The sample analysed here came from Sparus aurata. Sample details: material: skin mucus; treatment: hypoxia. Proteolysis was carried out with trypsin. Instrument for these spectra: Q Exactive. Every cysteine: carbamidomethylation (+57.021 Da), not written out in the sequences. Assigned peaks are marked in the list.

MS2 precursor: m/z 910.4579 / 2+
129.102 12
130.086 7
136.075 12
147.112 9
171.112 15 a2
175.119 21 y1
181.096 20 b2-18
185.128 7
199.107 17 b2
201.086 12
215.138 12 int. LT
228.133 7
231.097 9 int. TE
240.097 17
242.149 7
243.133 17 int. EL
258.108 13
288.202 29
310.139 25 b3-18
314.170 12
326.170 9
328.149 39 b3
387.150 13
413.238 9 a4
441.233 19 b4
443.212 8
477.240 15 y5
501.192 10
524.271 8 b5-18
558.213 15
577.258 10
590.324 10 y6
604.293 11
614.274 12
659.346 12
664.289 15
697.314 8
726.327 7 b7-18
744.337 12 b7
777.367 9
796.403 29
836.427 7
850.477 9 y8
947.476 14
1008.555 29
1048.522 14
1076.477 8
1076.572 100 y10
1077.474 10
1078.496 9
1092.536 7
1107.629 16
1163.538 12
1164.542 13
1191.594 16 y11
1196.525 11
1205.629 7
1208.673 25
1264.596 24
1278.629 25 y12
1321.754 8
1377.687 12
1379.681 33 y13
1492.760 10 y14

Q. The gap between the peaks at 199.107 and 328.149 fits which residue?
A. gap=129.042; residue=glutamate (E); residue mass=129.043

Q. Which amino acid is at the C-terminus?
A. Arginine, R.

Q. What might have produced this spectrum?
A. PTELTSDPEFIISGASR
Conf.: confident
Next best: -

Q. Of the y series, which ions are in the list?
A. y1, y5, y6, y8, y10, y11, y12, y13 and y14.

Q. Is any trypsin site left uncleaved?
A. None present.

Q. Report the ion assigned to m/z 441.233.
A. The peak at m/z 441.233 comes from b4, that is, the first 4 residues (PTEL), charge 1+.

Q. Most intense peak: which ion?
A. The m/z 1076.572 peak is y10, meaning the last 10 residues (PEFIISGASR), charge 1+.